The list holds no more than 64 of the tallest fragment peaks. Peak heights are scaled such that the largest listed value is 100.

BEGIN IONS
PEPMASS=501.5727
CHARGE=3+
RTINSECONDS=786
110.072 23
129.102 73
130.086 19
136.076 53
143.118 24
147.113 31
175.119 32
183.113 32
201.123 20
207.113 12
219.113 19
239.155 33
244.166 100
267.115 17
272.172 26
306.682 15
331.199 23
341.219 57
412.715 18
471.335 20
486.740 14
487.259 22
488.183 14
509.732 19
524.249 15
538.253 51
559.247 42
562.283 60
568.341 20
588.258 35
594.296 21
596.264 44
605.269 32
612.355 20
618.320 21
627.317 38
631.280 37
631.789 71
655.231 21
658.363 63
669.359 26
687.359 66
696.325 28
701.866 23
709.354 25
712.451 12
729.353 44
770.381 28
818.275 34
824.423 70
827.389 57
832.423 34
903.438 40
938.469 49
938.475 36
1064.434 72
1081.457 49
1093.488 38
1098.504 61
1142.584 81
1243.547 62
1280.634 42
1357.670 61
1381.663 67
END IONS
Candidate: AGLYC(cam)NHQDLSPK
Reliability: very strong
Next best: nothing close
Chemical formula: C64H99N19O21S; Mass error: -1.4 ppm; Matched intensity: 32%; Backbone bonds with an ion: 8 of 12; Protein's organism: Chlamydomonas reinhardtii; Observed mass: 1501.696 Da; Order not fixed by the main ion series: A1-L3, Q8-L10
Matched peaks:
110.072,immonium H
129.102,y1-H2O
130.086,y1-NH3
136.076,immonium Y
147.113,y1
244.166,y2
331.199,y3
412.715,y7++
631.280,y10++
669.359,y6-H2O
687.359,y6
824.423,y7
938.469,y8
1081.457,y9-NH3
1098.504,y9
1243.547,y10-H2O

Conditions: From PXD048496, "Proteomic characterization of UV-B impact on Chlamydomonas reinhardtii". Origin (species): Chlamydomonas reinhardtii. Recorded for this sample: material: cells, membrane-enriched pellet; treatment: UV-B; time: 16 h; medium: High Salt Medium. enzyme=trypsin. Instrument for these spectra: Q Exactive HF.